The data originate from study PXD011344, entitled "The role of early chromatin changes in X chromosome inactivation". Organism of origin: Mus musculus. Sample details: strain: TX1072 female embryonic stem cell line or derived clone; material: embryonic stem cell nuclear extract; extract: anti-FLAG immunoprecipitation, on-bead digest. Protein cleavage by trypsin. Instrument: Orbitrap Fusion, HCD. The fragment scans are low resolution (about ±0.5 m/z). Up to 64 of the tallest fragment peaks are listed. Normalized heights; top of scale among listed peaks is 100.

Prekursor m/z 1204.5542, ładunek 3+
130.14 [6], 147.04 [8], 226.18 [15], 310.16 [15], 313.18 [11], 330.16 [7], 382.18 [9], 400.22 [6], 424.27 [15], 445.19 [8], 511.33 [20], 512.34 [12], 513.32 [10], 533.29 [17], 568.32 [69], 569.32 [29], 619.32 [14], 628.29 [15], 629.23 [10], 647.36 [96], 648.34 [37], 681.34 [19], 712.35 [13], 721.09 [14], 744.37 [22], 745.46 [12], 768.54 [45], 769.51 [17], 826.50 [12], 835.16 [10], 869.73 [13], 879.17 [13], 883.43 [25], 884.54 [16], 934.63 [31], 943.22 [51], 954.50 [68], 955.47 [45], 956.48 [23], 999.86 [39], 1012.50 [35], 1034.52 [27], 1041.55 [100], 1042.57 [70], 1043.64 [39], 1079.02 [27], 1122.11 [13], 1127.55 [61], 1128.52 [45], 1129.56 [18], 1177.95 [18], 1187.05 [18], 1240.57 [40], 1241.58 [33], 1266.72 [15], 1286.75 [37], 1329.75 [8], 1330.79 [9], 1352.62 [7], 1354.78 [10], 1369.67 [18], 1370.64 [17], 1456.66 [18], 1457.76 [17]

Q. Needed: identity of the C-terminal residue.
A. K (lysine).

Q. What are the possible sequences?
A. SSSDRNPPLSPQSSIDSELSASELDEDSIGSNYK (0.99)

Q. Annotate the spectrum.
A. y2 (310.16); y3 (424.27); y4 (511.33); y5 (568.32); y6 (681.34); y7 (768.54); y8 (883.43); y9 (1012.50); y10 (1127.55); y11 (1240.57); y12 (1369.67); y13 (1456.66); y25²⁺ (1329.75); b5 (533.29); b6 (647.36); b7 (744.37); b9 (954.50); b10 (1041.55); b12 (1266.72); b14²⁺ (721.09); b16²⁺ (835.16); b18²⁺ (943.22); b19²⁺ (999.86); b22²⁺ (1122.11); y1-NH3 (130.14); y12-NH3 (1352.62); a6 (619.32); y5 isotope (569.32); b6 isotope (648.34); b7 isotope (745.46); y7 isotope (769.51); y8 isotope (884.54); b9 isotope (955.47); b10 isotope (1042.57); y10 isotope (1128.52); y11 isotope (1241.58); y12 isotope (1370.64); y13 isotope (1457.76)

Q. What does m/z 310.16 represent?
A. That peak, m/z 310.16, is y2: the last 2 residues (YK), charge 1+.

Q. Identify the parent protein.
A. SLAIN motif-containing protein 2 (Slain2, Q8CI08), residues 239 to 272.

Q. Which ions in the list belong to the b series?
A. b5, b6, b7, b9, b10, b12, b14, b16, b18, b19 and b22.

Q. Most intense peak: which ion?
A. The signal at m/z 1041.55 corresponds to b10, namely the first 10 residues (SSSDRNPPLS), charge 1+.